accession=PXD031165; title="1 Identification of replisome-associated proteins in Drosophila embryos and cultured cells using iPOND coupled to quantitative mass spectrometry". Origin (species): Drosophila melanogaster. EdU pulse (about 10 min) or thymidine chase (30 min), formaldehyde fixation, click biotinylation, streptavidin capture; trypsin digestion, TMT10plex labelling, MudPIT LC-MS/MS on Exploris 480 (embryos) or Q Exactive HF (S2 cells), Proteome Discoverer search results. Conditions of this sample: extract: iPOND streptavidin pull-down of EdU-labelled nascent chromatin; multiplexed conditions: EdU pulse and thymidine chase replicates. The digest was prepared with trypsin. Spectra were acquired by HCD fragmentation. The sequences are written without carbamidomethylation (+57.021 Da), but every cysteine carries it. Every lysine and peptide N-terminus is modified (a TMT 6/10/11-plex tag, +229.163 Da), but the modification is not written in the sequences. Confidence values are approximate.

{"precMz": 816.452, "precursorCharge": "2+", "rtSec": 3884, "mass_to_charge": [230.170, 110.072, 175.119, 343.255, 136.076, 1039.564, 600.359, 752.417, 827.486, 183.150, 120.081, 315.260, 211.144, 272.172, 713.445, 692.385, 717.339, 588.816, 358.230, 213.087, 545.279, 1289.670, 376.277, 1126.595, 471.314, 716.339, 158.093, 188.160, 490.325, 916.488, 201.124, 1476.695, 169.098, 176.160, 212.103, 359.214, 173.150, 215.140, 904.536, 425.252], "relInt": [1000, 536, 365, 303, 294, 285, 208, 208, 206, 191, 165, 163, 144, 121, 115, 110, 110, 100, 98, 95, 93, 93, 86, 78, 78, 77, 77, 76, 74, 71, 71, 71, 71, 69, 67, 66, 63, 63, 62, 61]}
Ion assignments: 136.076 (imm(Y)); 158.093 (y1-NH3); 175.119 (y1); 230.170 (whole tag); 315.260 (a1); 343.255 (b1); 692.385 (b4); 904.536 (b6); 1126.595 (y11); 1289.670 (y12)
Sequence: IYGEIVPSASPNR (confidence 90%)
PTMs: only the fixed ones
Chemical formula: C70[13C]4H119N18[15N]O22
Theoretical neutral mass: 1630.8882 Da
Share of listed intensity explained: 41%
Bonds covered: 5 of 12
From protein: Succinate-semialdehyde dehydrogenase (Ssadh, Q9VBP6)
Organism: Drosophila melanogaster